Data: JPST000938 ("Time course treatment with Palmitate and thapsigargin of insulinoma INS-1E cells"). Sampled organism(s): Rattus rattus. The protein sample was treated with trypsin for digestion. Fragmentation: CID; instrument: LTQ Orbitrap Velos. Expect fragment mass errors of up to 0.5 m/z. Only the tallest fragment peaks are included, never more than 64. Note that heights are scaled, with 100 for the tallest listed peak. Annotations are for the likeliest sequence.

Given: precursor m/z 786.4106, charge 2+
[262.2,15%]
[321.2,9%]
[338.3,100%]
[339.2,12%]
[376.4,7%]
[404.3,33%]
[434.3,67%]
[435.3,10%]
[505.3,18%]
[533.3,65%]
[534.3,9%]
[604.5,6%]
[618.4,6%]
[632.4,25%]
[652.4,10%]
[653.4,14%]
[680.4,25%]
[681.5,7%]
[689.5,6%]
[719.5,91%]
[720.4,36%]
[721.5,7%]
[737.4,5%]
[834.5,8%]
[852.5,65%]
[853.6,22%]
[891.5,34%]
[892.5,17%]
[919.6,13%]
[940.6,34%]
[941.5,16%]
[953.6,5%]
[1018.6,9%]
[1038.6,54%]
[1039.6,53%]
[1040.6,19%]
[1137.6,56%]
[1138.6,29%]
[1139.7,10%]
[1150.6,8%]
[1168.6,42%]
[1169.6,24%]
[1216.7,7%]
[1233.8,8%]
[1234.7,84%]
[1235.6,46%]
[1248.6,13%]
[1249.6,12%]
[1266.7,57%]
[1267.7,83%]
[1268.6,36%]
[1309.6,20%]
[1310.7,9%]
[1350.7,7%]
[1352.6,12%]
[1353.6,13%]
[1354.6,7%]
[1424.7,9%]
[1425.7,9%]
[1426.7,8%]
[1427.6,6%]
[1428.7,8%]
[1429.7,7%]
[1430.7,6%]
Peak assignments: y2 +YR at 338.3 | y5 +VTD at 653.4 | y8 +GTE at 940.6 | y9 +V at 1039.6 | y10 +E at 1168.6 | b1 +[iTRAQ8plex]-V at 404.3 | b2 +E at 533.3 | b3 +V at 632.4 | b4 +G at 689.5 | b6 +TE at 919.6 | b7 +V at 1018.6 | b9 +TD at 1234.7 | y2-NH3 at 321.2 | y10-H2O at 1150.6 | b9-H2O at 1216.7 | a1 at 376.4 | a2 at 505.3 | a3 at 604.5 | b2 13C at 534.3 | y8 13C at 941.5 | y9 13C at 1040.6 | y10 13C at 1169.6 | b9 13C at 1235.6
Candidate: [iTRAQ8plex]-VEVGTEVTDYR, probability 0.99
Mods: an iTRAQ 8-plex tag on the N-terminus | Mass error: -5.0 ppm | Share of listed intensity explained: 41% | Cleavages seen: 7 of 10 | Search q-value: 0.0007 | Neutral mass: 1570.807 Da | Residues whose order the peaks leave open: T5-E6, T8-D9, Y10-R11